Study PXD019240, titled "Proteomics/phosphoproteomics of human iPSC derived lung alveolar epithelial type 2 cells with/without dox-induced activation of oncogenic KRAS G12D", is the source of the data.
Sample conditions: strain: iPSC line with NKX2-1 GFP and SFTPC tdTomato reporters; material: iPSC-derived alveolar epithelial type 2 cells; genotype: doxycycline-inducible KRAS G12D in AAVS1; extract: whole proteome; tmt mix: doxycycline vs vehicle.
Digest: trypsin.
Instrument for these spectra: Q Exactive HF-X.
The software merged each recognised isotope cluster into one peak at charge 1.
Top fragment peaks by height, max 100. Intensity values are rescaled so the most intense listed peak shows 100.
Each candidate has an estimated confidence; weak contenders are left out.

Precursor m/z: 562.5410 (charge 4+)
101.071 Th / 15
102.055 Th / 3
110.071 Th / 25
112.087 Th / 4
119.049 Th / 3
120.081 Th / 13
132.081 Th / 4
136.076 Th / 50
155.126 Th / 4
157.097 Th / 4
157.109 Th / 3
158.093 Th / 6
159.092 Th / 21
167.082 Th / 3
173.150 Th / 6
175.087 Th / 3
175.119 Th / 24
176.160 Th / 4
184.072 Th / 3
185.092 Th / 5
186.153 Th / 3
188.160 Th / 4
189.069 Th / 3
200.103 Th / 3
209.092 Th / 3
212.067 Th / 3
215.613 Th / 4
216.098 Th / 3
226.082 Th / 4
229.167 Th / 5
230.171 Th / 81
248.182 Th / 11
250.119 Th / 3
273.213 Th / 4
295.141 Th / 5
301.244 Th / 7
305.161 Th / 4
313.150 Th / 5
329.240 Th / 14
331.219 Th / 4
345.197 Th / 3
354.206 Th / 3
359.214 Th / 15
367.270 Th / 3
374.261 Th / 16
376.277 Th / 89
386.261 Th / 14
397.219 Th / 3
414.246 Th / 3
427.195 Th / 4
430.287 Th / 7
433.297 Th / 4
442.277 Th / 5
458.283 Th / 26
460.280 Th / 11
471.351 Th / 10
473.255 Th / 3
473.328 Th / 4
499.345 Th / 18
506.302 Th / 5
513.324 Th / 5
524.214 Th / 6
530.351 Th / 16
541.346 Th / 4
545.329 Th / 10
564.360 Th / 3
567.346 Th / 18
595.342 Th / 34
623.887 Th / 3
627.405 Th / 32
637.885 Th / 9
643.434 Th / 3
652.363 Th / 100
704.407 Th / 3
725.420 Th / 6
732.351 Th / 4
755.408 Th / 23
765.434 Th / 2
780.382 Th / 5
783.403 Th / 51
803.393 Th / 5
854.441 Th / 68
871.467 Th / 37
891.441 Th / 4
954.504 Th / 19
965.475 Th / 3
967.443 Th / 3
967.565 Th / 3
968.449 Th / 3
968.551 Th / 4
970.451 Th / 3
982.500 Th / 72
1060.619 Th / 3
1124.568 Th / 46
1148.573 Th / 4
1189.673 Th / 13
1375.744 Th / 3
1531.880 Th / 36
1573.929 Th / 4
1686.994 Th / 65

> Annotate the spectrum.
376.277 = y1; 725.420 = y3; 359.214 = b1; 458.283 = b2; 595.342 = b3; 652.363 = b4; 783.403 = b5; 854.441 = b6; 982.500 = b7; 545.329 = y2-NH3; 965.475 = b7-NH3; 1148.573 = b9-H2O; 331.219 = a1; 430.287 = a2; 567.346 = a3; 755.408 = a5; 954.504 = a7; 157.097 = int PS-CO; 167.082 = int PS-H2O; 185.092 = int PS; 189.069 = int GM; 200.103 = int AQ; 216.098 = int SQ; 295.141 = int QPS-H2O; 313.150 = int QPS; 427.195 = int PSQN; 101.071 = imm. Q; 102.055 = imm. E; 110.071 = imm. H; 136.076 = imm. Y; 159.092 = imm. W; 230.171 = whole tag

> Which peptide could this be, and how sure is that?
[TMT6plex]-EVHGMAQPSQNNYWK[TMT6plex] (0.99)